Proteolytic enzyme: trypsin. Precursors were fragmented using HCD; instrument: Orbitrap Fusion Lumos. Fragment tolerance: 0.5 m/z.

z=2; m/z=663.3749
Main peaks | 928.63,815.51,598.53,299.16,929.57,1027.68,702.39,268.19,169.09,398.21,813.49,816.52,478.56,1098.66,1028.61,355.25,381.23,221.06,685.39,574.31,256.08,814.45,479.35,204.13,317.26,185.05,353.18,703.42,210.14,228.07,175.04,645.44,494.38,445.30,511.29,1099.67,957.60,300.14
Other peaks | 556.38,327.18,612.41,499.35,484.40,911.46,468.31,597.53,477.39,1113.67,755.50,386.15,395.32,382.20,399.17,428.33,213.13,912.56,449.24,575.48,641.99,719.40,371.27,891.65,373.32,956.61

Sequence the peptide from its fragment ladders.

The precursor is at m/z 663.3749, its charge is 2+, and its neutral mass is 1324.735 Da.

y series, read from the C-terminus, beginning at water plus a proton (19.018):
y2 204.13: +185.11 = possibly A + N, or G + K/Q (order not shown)
y3 317.26: +113.13 = L/I
y4 445.30: +128.04 = K/Q
y5 574.31: +129.01 = E
y6 702.39: +128.08 = K/Q
y7 815.51: +113.12 = L/I
y8 928.63: +113.12 = L/I
y9 1027.68: +99.05 = V
y10 1098.66: +70.98 = A
Whole peptide (MH+) minus the last y ion: 227.08 = possibly A + R, or K/Q + V, or L/I + N (order not shown)

Here is the b series, read from the N-terminus and starting from a proton (1.007):
b2 228.07: +227.06 = possibly A + R, or K/Q + V, or L/I + N (order not shown)
b3 299.16: +71.09 = A
b4 398.21: +99.05 = V
b5 511.29: +113.08 = L/I

The steps fix <227.06>AVLL(K/Q)E(K/Q)L<185.11>, where a mass stands for residues that they leave open. L is written for L/I.

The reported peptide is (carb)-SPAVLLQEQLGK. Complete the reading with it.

- (carb)-SP: calculated 227.091, observed 227.06
- GK: calculated 185.116, observed 185.11
Peptide mass: 1324.735 Da (calculated).

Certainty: fairly confident, 85%
Fragment matches:
y2 204.13
y3 317.26
y4 445.30
y5 574.31
y6 702.39
y7 815.51
y8 928.63
y9 1027.68
y10 1098.66
y11++ 598.53
b2 228.07
b3 299.16
b4 398.21
b5 511.29
y6-NH3 685.39
b2-H2O 210.14
b4 isotope 399.17
y5 isotope 575.48
y6 isotope 703.42
y7 isotope 816.52
y8 isotope 929.57
y9 isotope 1028.61
y10 isotope 1099.67